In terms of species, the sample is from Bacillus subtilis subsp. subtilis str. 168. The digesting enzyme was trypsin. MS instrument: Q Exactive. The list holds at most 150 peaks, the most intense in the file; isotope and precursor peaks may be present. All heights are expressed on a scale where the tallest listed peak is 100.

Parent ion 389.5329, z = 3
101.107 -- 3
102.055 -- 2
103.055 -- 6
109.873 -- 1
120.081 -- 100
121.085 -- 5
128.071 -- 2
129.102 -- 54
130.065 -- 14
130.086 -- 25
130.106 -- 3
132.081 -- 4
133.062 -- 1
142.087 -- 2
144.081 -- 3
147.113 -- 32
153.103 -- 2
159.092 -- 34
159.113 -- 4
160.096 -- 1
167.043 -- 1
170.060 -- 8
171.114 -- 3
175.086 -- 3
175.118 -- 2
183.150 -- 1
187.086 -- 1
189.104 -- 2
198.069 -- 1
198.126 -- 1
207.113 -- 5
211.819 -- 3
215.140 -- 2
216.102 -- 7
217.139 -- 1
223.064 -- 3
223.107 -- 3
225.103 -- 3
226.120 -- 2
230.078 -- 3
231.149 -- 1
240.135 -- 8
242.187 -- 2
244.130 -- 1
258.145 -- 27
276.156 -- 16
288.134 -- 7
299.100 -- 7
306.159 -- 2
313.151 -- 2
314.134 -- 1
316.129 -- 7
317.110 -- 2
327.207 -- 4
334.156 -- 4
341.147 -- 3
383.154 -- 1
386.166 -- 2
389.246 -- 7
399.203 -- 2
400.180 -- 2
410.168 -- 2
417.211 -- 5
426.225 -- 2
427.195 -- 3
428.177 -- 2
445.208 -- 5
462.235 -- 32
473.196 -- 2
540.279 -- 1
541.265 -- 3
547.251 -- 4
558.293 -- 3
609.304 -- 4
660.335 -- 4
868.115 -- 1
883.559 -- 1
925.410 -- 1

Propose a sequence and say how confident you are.
LKDNSFWEK (very strong, 99%)

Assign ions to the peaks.
147.11 y1, 276.16 y2, 462.24 y3, 609.30 y4, 925.41 y7, 242.19 b2, 558.29 b5, 129.10 y1-H2O, 130.09 y1-NH3, 258.15 y2-H2O, 445.21 y3-NH3, 223.11 y3-NH3 2+, 540.28 b5-H2O, 541.27 b5-NH3, 230.08 int DN, 244.13 int KD, 288.13 int WE-CO, 299.10 int DNS-H2O, 306.16 int FW-CO, 316.13 int WE, 317.11 int DNS, 334.16 int FW, 101.11 Imm-K, 102.06 Imm-E, 120.08 Imm-F, 159.09 Imm-W, 121.09 Imm-F isotope, 130.11 y1-H2O isotope, 160.10 Imm-W isotope

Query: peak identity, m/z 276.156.
The ion at m/z 276.156 is y2, corresponding to the last 2 residues (EK), charge 1+.